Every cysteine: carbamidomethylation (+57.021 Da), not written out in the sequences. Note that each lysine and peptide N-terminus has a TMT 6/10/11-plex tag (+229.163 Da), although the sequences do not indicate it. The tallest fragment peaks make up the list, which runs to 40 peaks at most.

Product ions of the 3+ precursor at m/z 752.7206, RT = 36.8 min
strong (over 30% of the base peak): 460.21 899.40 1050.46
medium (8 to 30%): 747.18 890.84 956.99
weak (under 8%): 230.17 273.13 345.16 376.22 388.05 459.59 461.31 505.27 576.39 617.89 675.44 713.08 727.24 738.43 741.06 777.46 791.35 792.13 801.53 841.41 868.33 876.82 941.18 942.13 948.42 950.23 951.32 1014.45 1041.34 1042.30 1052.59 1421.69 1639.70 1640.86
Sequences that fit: unidentified
Precursor neutral mass: 2255.140 Da

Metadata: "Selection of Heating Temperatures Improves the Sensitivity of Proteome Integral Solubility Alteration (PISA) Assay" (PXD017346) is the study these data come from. The material is from Homo sapiens. Conditions of this sample: material: cell line lysate. Proteolytic enzyme: trypsin. Note that the data were acquired on Orbitrap Fusion with CID fragmentation. Expect fragment mass errors of up to 0.5 m/z.